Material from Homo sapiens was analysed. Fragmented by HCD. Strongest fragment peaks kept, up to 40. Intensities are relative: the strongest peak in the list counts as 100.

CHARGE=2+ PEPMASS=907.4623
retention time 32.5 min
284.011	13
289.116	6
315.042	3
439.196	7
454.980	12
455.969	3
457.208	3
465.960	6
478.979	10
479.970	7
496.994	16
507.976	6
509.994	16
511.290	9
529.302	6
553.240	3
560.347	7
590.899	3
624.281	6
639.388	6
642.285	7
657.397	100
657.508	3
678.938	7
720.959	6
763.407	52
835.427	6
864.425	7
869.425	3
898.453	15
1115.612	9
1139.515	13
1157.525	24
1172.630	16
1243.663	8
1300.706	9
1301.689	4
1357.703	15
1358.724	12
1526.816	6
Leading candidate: SGGSPAGGAGGGSSGLPPSTKK (probable, 90%)
Chemical formula: C74H124N24O29
Calculated mass: 1812.8966 Da
Precursor error: +7.4 ppm
Share of listed intensity explained: 68%
Bond coverage: 9 of 21
Neutral mass: 1812.910 Da
Order not shown by the fragments: S1-G2, G3-S4, P5-A6, G11-L16, P18-K22
Fragment assignments:
289.116 → b4
439.196 → b6-18
457.208 → b6
511.290 → internal-PPSTK
553.240 → b8-18
560.347 → y5
624.281 → b9-18
639.388 → y6-18
642.285 → b9
657.397 → y6
763.407 → y18^2+
835.427 → y20^2+
898.453 → precursor-18^2+
1115.612 → y12
1139.515 → b16-18
1157.525 → b16
1172.630 → y13
1243.663 → y14
1300.706 → y15
1357.703 → y16